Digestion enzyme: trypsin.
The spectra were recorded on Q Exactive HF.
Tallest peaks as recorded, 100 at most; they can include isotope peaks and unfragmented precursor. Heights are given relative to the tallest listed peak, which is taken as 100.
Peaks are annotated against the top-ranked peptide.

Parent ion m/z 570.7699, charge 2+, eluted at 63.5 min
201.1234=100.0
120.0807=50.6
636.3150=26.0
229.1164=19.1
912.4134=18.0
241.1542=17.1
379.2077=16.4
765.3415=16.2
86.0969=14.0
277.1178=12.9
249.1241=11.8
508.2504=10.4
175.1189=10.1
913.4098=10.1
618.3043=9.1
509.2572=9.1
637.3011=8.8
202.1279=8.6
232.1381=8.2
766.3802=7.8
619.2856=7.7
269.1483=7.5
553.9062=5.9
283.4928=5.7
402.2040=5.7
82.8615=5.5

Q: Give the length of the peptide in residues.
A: Length: 9 residues.

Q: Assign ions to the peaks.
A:
mz,ion
175.1189,y1 +R
232.1381,y2 +G
379.2077,y3 +F
508.2504,y4 +E
636.3150,y5 +Q
765.3415,y6 +E
912.4134,y7 +F
229.1164,b2 +DI
618.3043,y5-18
619.2856,y5-17
201.1234,a2
249.1241,int FE-28
277.1178,int FE
86.0969,imm. L/I
120.0807,imm. F
202.1279,a2 iso1
913.4098,y7 iso1

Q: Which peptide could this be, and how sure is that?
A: DIFEQEFGR (99%)

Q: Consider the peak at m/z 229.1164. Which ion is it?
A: Peak at m/z 229.1164, assigned b2: the first 2 residues (DI), charge 1+.

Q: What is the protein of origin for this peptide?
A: Cell cycle protein GpsB (gpsB, Q97SI9), residues 10 to 18.

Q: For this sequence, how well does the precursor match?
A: The error is +0.4 ppm relative to the theoretical m/z of 570.7696.

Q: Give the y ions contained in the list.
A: y1, y2, y3, y4, y5, y6 and y7.